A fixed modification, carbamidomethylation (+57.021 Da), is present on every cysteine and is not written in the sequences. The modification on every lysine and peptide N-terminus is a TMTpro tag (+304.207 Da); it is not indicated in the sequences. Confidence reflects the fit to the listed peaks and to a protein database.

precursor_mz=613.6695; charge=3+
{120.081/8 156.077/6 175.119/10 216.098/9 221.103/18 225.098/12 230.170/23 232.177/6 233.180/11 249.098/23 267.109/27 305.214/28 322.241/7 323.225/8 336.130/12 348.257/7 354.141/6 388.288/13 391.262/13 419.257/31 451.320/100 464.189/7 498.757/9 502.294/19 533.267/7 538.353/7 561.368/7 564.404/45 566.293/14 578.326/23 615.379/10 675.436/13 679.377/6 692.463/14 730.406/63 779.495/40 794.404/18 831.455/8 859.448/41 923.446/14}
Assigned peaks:
451.320,y1
730.406,b4-CH4SO
564.404,y2
859.448,b5-CH4SO
779.495,y4
419.257,b1
305.214,tag ion
267.109,EH internal
249.098,EH-H2O internal
502.294,b2-CH4SO
794.404,b4
566.293,b2
692.463,y3
923.446,b5
675.436,y3-NH3
391.262,a1
336.130,EHS-H2O internal
225.098,HS internal
615.379,b3-CH4SO
216.098,SQ internal
354.141,EHS internal
679.377,b3
Best match: NM(ox)IDEHSQLK
Match confidence: firm
Chemical formula: C66[13C]14H133N17[15N]4O25S | Theoretical neutral mass: 1837.9853 Da | Error: +0.7 ppm | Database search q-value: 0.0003 | From protein: Triple functional domain protein (Trio, F1M0Z1) | Location: 255-264 | Organism: Rattus norvegicus | Order not shown by the fragments: none

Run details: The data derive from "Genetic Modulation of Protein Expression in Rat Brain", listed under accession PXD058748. Organism of origin: Rattus norvegicus. The sample: material: whole brain. The protease here was trypsin. Note that the data were acquired on Orbitrap Fusion with HCD fragmentation.